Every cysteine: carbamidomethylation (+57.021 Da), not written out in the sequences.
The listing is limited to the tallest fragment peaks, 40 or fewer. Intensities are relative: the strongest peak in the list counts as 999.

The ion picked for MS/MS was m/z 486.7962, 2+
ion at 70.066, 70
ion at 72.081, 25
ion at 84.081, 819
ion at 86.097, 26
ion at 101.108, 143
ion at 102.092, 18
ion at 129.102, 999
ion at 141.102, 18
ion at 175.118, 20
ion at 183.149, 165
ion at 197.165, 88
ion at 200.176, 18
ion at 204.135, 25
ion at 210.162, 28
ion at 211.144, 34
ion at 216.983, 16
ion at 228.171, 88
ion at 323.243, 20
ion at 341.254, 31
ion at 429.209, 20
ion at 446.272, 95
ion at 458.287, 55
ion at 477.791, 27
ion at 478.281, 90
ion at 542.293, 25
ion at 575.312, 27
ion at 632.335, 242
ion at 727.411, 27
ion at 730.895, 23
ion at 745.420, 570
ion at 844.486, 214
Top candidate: KVLGEK(gg)GK (0.99)
Modified residues: a diglycine remnant of ubiquitin on K6
Formula: C42H77N13O13
Monoisotopic mass: 971.5764 Da
Share of listed intensity explained: 88%
Bond coverage: 6 of 7
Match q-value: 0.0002
Protein: Pyruvate kinase PKM (Pkm, P52480)
Location: 256-263
Protein's organism: Mus musculus
Precursor neutral mass: 971.578 Da
Residues whose order the peaks leave open: G7-K8
What each peak is: 204.14 = y2; 446.27 = y3; 575.31 = y4; 632.34 = y5; 745.42 = y6; 844.49 = y7; 228.17 = b2; 341.25 = b3; 129.10 = y1-H2O; 727.41 = y6-H2O; 210.16 = b2-H2O; 211.14 = b2-NH3; 323.24 = b3-H2O; 101.11 = a1; 200.18 = a2; 477.79 = p-H2O++; 478.28 = p-NH3++; 429.21 = int GEK(gg); 542.29 = int LGEK(gg); 72.08 = Imm-V; 84.08 = Imm-K-NH3; 86.10 = Imm-L/I

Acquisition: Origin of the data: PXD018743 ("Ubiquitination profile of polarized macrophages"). The sample was sourced from Mus musculus. The sample: material: macrophages; treatment: interleukin-4; extract: K-ε-GG ubiquitin remnant peptide enrichment. The peptides come from proteins digested with trypsin. Instrument: Q Exactive, HCD.